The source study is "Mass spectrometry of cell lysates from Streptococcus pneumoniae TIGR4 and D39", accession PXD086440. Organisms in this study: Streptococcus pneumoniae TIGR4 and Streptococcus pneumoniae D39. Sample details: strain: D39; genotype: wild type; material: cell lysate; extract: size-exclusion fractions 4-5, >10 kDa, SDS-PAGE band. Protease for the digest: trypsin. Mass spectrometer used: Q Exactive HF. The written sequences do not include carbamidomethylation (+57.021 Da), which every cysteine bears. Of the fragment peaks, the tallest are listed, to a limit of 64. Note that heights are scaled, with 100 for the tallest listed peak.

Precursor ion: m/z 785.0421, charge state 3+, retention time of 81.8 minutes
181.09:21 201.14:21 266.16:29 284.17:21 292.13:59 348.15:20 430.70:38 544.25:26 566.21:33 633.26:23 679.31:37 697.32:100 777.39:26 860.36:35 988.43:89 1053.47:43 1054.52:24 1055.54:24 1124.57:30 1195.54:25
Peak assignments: 284.17 (y2 +HK); 777.39 (y7); 1195.54 (y11); 697.32 (b6); 860.36 (b7 +Y); 430.70 (b7^2); 988.43 (b8 +Q); 544.25 (b9^2 +V); 566.21 (b5-H2O); 679.31 (b6-H2O); 292.13 (int YQ); 348.15 (int AFE)
Hits:
#1 HSEETIYQVAAAFEATTGYHK - 90%
Molecular formula: C105H153N27O35; Calculated monoisotopic mass: 2352.1022 Da; Share of listed intensity explained: 70%; Bond coverage: 7 of 20; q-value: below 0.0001; Taxon: Streptococcus pneumoniae; Neutral mass: 2352.104 Da; Stretches of unproven order: H1-I6, A11-E14, A15-Y19, H20-K21